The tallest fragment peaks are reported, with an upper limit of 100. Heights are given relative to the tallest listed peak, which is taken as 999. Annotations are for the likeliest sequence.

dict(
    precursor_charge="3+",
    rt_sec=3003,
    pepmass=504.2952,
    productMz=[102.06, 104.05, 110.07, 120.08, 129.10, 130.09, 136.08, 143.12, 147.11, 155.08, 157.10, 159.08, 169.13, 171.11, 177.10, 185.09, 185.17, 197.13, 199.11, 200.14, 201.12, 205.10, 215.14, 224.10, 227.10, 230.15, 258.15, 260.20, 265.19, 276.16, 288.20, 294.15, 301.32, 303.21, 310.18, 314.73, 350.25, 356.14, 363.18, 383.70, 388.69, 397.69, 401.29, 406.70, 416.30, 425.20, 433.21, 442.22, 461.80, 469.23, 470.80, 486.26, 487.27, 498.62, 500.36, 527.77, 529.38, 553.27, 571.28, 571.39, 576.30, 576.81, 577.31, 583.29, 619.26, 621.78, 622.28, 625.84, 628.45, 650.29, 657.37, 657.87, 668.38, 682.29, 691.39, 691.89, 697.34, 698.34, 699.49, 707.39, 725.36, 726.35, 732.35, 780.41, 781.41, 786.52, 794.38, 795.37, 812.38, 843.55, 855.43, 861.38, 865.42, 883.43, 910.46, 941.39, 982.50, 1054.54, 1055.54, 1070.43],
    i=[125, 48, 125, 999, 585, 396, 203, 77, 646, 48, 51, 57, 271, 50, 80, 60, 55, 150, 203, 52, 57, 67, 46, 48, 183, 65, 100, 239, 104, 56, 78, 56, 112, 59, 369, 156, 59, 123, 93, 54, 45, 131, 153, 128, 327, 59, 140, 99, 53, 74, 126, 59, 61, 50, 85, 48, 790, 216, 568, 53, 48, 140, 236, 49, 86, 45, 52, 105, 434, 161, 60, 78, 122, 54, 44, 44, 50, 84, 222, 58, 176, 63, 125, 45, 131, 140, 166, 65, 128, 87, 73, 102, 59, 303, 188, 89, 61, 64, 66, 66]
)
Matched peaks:
mz,ion
147.11,y1 +K
303.21,y2 +R
416.30,y3 +L
529.38,y4 +L
265.19,y4++
628.45,y5 +V
314.73,y5++
699.49,y6 +A
350.25,y6++
786.52,y7 +S
843.55,y8 +G
470.80,y9++ +P
571.28,b5
725.36,b7 +PG
363.18,b7++
812.38,b8 +S
406.70,b8++
883.43,b9 +A
442.22,b9++
982.50,b10 +V
129.10,y1-H2O
130.09,y1-NH3
200.14,y3-NH3++
461.80,y9-H2O++
553.27,b5-H2O
794.38,b8-H2O
397.69,b8-H2O++
865.42,b9-H2O
433.21,b9-H2O++
102.06,a1
159.08,a2
855.43,a9
498.62,p-NH3+++
143.12,internal AV-CO
155.08,internal PG
171.11,internal AV
258.15,internal SAV
Candidates, best first:
1) Q[Deamidated]GRLDPGSAVLLRK (0.85)
Formula: C65H115N21O20 | Calculated monoisotopic mass: 1509.8627 Da | Bond coverage: 9 of 13

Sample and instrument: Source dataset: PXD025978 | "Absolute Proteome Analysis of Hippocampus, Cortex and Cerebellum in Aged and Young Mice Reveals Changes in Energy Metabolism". The sample analysed here came from Mus musculus. Digest: trypsin. For these measurements the instrument was Q Exactive HF and fragmentation was done by HCD.